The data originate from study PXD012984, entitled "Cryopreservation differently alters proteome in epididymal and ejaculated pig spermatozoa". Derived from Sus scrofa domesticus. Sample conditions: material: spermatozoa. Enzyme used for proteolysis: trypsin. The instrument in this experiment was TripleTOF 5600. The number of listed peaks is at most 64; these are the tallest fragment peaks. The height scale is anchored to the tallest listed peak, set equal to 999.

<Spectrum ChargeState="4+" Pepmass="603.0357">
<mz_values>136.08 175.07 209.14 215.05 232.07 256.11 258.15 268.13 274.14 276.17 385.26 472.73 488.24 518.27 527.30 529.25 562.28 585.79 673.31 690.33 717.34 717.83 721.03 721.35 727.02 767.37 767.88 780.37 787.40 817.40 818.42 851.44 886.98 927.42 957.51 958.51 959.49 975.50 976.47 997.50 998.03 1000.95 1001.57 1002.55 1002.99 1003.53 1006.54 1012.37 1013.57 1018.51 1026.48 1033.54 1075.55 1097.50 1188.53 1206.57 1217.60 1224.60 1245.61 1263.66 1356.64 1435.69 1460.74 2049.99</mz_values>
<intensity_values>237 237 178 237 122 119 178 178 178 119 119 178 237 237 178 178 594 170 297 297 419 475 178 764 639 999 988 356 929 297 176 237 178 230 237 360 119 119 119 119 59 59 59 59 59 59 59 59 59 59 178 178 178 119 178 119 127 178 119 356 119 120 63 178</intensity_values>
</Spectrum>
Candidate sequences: {"AC[+57.0215]QGGYHVYRLESTPQC[+57.0215]NLR": "strong, 90%"}
Formula: C101H157N33O32S2 | Theoretical neutral mass: 2408.1114 Da | Error: +1.0 ppm | Explained intensity: 25% | Cleavages seen: 8 of 19 | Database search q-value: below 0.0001 | Precursor neutral mass: 2408.114 Da
Assignments:
  562.28 y4
  690.33 y5
  787.40 y6
  488.24 y8^2
  1217.60 y10
  818.42 y13^2
  2049.99 y17
  232.07 b2
  717.83 b12^2
  673.31 y5-NH3
  959.49 y15-H2O^2
  136.08 imm. Y